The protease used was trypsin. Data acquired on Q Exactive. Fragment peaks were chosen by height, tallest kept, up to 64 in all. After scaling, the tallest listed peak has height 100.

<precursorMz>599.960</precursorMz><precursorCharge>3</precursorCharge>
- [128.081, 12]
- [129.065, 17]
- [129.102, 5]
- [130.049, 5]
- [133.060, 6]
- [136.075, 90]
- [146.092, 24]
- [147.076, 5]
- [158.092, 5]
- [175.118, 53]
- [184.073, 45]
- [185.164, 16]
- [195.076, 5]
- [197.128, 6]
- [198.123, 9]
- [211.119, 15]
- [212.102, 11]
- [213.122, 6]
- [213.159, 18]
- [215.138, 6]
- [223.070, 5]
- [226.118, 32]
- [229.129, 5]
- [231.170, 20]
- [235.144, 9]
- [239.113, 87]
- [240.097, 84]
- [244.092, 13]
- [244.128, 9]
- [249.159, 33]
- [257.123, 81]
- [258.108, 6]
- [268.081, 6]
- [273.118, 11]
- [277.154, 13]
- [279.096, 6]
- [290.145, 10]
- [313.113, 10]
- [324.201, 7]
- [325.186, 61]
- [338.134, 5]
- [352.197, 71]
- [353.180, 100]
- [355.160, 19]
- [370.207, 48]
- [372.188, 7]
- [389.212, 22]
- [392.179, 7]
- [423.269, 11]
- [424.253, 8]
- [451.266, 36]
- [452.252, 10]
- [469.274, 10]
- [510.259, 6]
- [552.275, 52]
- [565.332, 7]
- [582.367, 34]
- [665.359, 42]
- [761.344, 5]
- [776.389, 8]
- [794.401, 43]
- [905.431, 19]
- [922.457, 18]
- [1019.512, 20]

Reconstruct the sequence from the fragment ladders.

The precursor sits at m/z 599.960 with charge 3+, so the neutral mass is 1796.858 Da.

y series, read from the C-terminus, starting from water plus a proton (19.018):
y1 175.118: +156.100 = R
y2 290.145: +115.027 = D
y3 389.212: +99.067 = V
y4 552.275: +163.063 = Y
y5 665.359: +113.084 = L/I
y6 794.401: +129.042 = E
y7 922.457: +128.056 = Q
y8 1019.512: +97.055 = P
Subtracting the last y ion from MH+: 778.35 = an open gap

b ions: N-terminus first, starting mass one proton (1.007):
b2 277.154: +276.147 = possibly L/I + Y (order not shown)
b3 392.179: +115.025 = D

From b 392.179, y 1019.512 and the neutral mass: 387.18 = an open gap

From these steps alone: {276.147}D{387.18}PQELYVDR. I and L are not distinguished.

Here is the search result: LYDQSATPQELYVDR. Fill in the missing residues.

Gap 276.147 -> LY (276.147)
Gap 387.18 -> QSAT (387.175)
The whole peptide comes to 1796.858 Da, against 1796.858 measured.

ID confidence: very strong, 99%
Matched peaks: y1 175.118, y2 290.145, y3 389.212, y4 552.275, y5 665.359, y6 794.401, y7 922.457, y8 1019.512, y8++ 510.259, b2 277.154, b3 392.179, y1-NH3 158.092, y2-NH3 273.118, y3-NH3 372.188, y6-H2O 776.389, y7-NH3 905.431, b7-H2O 761.344, a2 249.159, internal PQE 355.160, imm Y 136.075